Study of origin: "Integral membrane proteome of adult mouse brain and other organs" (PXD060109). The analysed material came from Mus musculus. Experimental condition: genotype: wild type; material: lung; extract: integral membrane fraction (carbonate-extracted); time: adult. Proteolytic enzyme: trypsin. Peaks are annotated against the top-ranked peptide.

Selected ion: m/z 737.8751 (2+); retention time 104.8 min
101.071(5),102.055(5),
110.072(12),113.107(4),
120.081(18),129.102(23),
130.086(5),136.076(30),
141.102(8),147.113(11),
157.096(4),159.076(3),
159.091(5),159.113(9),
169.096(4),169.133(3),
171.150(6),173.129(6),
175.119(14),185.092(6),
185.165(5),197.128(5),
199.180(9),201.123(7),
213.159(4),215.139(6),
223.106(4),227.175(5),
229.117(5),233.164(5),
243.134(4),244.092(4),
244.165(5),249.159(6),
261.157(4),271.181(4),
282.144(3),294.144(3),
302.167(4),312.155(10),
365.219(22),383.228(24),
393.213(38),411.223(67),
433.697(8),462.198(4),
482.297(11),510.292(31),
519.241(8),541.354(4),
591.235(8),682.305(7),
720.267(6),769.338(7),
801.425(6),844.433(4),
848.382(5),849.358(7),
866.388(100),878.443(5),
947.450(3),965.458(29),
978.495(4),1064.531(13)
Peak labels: 147.113 y1 +K | 519.241 y4 +NEE | 682.305 y5 +Y | 769.338 y6 +S | 866.388 y7 +P | 433.697 y7 2+ | 965.458 y8 +V | 1064.531 y9 +V | 312.155 b3 +(-17.03)-QLS | 411.223 b4 +V | 510.292 b5 +V | 129.102 y1-H2O | 130.086 y1-NH3 | 848.382 y7-H2O | 849.358 y7-NH3 | 947.450 y8-H2O | 294.144 b3-H2O | 393.213 b4-H2O | 197.128 a2 | 383.228 a4 | 482.297 a5 | 157.096 internal-PS-CO | 173.129 internal-LS-CO | 185.092 internal-PS | 201.123 internal-LS | 244.092 internal-NE | 462.198 internal-PSYN | 101.071 imm(Q) | 102.055 imm(E) | 136.076 imm(Y)
Suggested sequence: (-17.03)-QLSVVVPSYNEEK - 99%
Modifications: cyclisation to pyroglutamate on the N-terminus
Elemental formula: C66H103N15O23
Mass error: +0.4 ppm
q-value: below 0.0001
Observed mass: 1473.736 Da
Order not fixed by the main ion series: Q1-S3, N10-E12